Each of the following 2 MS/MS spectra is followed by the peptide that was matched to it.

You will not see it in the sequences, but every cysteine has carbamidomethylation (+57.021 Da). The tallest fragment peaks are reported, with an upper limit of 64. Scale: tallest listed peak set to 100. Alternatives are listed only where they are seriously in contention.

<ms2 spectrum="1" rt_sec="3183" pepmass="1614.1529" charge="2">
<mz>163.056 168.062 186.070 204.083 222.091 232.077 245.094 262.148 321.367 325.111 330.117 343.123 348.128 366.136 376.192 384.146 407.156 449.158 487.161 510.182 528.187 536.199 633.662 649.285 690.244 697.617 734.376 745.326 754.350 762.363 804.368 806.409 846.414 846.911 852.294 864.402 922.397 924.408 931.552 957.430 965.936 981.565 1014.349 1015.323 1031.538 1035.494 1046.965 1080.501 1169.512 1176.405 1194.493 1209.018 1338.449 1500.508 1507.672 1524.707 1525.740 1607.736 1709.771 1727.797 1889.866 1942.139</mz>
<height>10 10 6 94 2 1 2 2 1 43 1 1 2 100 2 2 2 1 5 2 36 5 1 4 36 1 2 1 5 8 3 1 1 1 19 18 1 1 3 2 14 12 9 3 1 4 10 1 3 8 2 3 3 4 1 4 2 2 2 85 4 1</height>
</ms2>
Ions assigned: 204.083 -> HexNAc oxonium, 262.148 -> y2, 366.136 -> HexHexNAc oxonium, 376.192 -> y3, 407.156 -> b3, 528.187 -> Hex2HexNAc oxonium, 536.199 -> b4, 649.285 -> b5, 734.376 -> a6, 745.326 -> b6-NH3, 762.363 -> b6, 864.402 -> Y1^2, 922.397 -> b7, 965.936 -> Y2^2, 1035.494 -> b8, 1046.965 -> Y3^2, 1209.018 -> Y5^2, 1524.707 -> Y0, 1727.797 -> Y1
Sequence: DQYELLCLN[Glycan:HexNAc2Hex8]NSR [90%]
Chemical formula: C127H207N21O73S | Precursor error: +1.9 ppm

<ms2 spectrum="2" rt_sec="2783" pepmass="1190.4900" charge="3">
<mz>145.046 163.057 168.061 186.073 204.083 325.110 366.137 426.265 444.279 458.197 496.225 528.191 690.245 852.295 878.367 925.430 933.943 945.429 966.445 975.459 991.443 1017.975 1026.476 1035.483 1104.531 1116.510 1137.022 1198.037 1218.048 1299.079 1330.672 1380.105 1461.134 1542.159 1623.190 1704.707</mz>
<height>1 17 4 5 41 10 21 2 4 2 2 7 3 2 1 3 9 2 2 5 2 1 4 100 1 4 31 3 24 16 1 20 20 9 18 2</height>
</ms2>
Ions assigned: 186.073 -> HexNAc-H2O oxonium, 204.083 -> HexNAc oxonium, 366.137 -> HexHexNAc oxonium, 458.197 -> b4, 496.225 -> b8^2, 528.191 -> Hex2HexNAc oxonium, 878.367 -> b7, 933.943 -> Y0^2, 991.443 -> b8, 1035.483 -> Y1^2, 1104.531 -> b9, 1137.022 -> Y2^2, 1218.048 -> Y3^2, 1299.079 -> Y4^2, 1380.105 -> Y5^2
Sequence: ADRDQYELLCLN[Glycan:HexNAc2Hex8]NSR [90%]
Chemical formula: C140H229N27O78S | Precursor error: -0.6 ppm

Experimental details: The protease used was trypsin. Instrument for these spectra: impact II.